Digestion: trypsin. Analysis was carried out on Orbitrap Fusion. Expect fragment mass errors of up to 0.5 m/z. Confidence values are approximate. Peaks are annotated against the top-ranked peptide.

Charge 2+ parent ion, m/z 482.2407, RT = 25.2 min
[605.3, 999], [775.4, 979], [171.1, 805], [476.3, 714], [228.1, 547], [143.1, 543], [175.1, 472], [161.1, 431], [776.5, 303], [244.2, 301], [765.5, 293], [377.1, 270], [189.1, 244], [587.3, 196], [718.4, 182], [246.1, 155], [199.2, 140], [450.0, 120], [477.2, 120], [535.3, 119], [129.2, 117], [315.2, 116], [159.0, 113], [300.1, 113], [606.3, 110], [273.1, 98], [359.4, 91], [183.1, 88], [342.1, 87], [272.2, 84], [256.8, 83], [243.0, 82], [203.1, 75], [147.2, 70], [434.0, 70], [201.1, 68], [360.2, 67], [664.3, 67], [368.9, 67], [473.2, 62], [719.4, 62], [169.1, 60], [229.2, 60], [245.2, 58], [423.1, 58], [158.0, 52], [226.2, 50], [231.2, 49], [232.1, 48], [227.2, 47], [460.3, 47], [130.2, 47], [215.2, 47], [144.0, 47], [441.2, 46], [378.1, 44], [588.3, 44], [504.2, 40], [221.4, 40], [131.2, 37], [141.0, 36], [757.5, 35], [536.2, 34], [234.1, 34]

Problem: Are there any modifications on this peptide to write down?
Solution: No, none to report.

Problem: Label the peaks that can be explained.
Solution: {"158.0": "y(1)-NH3", "161.1": "a(2)", "171.1": "b(2)-H2O", "175.1": "y(1)", "189.1": "b(2)", "228.1": "b(3)-H2O", "246.1": "b(3)", "272.2": "y(2)-H2O", "273.1": "y(2)-NH3", "377.1": "y(3)", "378.1": "y(3) iso1", "460.3": "a(5)", "473.2": "precursor-H2O(2+)", "476.3": "y(4)", "477.2": "y(4) iso1", "587.3": "b(6)", "605.3": "y(5)", "606.3": "y(5) iso1", "718.4": "y(6)", "719.4": "y(6) iso1", "757.5": "y(7)-H2O", "775.4": "y(7)", "776.5": "y(7) iso1"}

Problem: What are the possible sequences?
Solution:
#1 STGLEVSDR	99%

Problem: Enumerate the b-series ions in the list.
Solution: b2, b3 and b6.

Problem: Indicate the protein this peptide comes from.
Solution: Isoleucine--tRNA ligase (ileS, A0QX46), residues 979 to 987.